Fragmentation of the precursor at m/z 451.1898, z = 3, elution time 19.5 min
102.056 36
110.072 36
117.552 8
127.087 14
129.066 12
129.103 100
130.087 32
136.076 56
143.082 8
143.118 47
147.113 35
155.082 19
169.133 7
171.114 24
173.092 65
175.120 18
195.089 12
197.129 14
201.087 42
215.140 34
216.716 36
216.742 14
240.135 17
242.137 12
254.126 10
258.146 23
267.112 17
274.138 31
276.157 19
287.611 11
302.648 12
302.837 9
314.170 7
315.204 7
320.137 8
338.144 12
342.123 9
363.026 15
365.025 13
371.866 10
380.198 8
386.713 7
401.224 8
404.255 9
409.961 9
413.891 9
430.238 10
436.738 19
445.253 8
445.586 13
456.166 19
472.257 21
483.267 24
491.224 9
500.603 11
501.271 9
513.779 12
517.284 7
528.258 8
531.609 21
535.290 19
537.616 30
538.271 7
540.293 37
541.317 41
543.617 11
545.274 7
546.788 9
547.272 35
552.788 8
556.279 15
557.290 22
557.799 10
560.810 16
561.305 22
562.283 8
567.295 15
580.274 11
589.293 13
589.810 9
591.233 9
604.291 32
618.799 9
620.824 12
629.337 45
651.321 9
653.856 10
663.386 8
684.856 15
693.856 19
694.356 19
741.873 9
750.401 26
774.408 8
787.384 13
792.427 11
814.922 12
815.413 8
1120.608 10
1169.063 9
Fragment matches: 102.056 = imm. E | 110.072 = imm. H | 136.076 = imm. Y | 175.120 = y1 | 195.089 = b2 | 242.137 = y5-CH4SO^2 | 274.138 = y5^2 | 302.648 = y6^2 | 342.123 = b3 | 456.166 = b4 | 483.267 = y5-CH4SO | 540.293 = y6-CH4SO | 547.272 = y5 | 604.291 = y6
Likeliest peptide: GHM[Oxidation]NYEGPGM[Oxidation]AR [90%]
Theoretical neutral mass: 1350.5445 Da; Explained intensity: 21%; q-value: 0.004; Protein: Serine/threonine-protein kinase WNK1 (Wnk1, P83741); Location: 2267-2278; Observed mass: 1350.548 Da; Residues whose order the peaks leave open: G1-H2, Y5-E6, P8-A11

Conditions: Species sampled: Mus musculus. Recorded for this sample: strain: NRAS-mutated mouse melanoma cells; material: cultured melanoma cells; medium: HAM F-12 with 10% fetal bovine serum; extract: anti-ARAF immunoprecipitation, on-bead tryptic digest. Peptides were produced with trypsin as the protease. Fragmentation by HCD; spectra measured on Q Exactive HF-X.